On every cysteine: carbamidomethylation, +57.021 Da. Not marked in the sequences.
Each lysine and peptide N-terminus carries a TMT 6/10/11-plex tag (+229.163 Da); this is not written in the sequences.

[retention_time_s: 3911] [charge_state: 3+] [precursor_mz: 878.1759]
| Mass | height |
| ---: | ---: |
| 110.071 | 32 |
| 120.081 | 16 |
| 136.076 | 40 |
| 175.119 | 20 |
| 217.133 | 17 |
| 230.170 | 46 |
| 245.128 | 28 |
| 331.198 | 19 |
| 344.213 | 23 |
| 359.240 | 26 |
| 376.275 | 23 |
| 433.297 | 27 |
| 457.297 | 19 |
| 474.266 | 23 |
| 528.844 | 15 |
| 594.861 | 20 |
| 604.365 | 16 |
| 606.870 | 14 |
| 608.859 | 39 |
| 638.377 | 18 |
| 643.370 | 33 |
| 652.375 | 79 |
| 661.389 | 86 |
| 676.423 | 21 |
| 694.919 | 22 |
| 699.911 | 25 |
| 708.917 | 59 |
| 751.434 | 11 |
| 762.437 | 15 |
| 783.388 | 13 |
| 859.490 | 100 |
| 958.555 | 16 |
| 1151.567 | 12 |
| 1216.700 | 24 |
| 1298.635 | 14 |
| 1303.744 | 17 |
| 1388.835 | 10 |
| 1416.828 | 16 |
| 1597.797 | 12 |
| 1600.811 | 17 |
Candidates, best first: {"KLVEQCSLPFLPTPMGK": "very strong, 99%"}
Modifications: only the fixed ones | Error: -1.6 ppm | Matched intensity: 64% | Bonds covered: 9 of 16 | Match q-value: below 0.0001 | Source protein: 2-hydroxyacyl-CoA lyase 1 (Hacl1, Q9QXE0) | Location: 238-254 | Organism: Mus musculus | Residues whose order the peaks leave open: K1-Q5, P9-L11, P14-M15
Explained peaks:
| m/z | ion |
|---|---|
| 376.275 | y1 |
| 433.297 | y2 |
| 661.389 | y4 |
| 331.198 | y4++ |
| 762.437 | y5 |
| 859.490 | y6 |
| 528.844 | b5++ |
| 1216.700 | b6 |
| 608.859 | b6++ |
| 1303.744 | b7 |
| 652.375 | b7++ |
| 1416.828 | b8 |
| 708.917 | b8++ |
| 643.370 | b7-H2O++ |
| 699.911 | b8-H2O++ |
| 1388.835 | a8 |
| 217.133 | internal PF-CO |
| 245.128 | internal PF |
| 120.081 | imm(F) |
| 230.170 | tag ion |

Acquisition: Sampled organism(s): Mus musculus. Peptides were produced with trypsin as the protease. MS instrument: Orbitrap Exploris 240 | fragmentation: HCD.